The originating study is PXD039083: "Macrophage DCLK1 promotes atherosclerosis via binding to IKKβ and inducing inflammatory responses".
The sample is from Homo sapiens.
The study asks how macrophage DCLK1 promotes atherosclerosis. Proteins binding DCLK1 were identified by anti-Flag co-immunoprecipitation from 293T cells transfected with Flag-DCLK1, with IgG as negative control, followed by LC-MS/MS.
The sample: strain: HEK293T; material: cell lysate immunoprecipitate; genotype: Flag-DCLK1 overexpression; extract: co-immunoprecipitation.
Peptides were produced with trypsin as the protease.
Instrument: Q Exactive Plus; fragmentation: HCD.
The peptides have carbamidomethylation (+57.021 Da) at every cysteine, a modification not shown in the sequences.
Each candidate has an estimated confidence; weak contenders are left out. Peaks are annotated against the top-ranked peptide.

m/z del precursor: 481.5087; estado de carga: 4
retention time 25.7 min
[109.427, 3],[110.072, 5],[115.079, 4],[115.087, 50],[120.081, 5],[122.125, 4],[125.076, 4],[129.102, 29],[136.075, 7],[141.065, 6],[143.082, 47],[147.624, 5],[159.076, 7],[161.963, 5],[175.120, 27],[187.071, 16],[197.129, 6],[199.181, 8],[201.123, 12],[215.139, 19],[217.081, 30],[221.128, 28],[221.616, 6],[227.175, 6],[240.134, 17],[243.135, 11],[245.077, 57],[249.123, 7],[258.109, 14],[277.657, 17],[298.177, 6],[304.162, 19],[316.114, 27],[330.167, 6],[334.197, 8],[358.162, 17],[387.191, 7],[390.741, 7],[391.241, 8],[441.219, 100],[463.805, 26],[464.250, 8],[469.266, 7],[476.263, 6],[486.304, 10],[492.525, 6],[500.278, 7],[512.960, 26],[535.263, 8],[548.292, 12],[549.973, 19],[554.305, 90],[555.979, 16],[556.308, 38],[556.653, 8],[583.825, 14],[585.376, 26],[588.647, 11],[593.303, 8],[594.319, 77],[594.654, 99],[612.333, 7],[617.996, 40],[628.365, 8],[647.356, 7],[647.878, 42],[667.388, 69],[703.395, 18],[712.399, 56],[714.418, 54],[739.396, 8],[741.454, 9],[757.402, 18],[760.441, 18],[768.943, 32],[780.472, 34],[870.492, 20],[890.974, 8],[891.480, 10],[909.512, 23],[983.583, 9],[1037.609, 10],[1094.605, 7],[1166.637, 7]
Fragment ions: 175.120 = y1 +R | 304.162 = y2 +E | 441.219 = y3 +H | 554.305 = y4 +I | 277.657 = y4²⁺ | 667.388 = y5 +L | 334.197 = y5²⁺ | 780.472 = y6 +L | 390.741 = y6²⁺ | 909.512 = y7 +E | 1037.609 = y8 +K | 1166.637 = y9 +E | 583.825 = y9²⁺ | 647.878 = y10²⁺ +K | 712.399 = y11²⁺ +E | 768.943 = y12²⁺ +I | 512.960 = y12³⁺ | 555.979 = y13³⁺ +E | 890.974 = y14²⁺ +D | 594.319 = y14³⁺ | 617.996 = y15³⁺ +A | 143.082 = b2 +AA | 258.109 = b3 +D | 703.395 = y11-H2O²⁺ | 760.441 = y12-NH3²⁺ | 115.087 = a2 | 159.076 = internal AD-CO | 187.071 = internal AD | 199.181 = internal LL-CO | 215.139 = internal EI-CO | 217.081 = internal DE-CO | 227.175 = internal LL | 243.135 = internal EI | 245.077 = internal DE | 316.114 = internal ADE | 358.162 = internal DEI | 110.072 = immonium H | 594.654 = y14³⁺ iso1 | 891.480 = y14²⁺ iso1
Best hit: AADEIEKEKELLIHER 0.99
Elemental formula: C83H139N23O29
Calculated mass: 1922.0109 Da
Error: -2.7 ppm
Bonds covered: 15 of 15
Precursor neutral mass: 1922.006 Da
Residues whose order the peaks leave open: none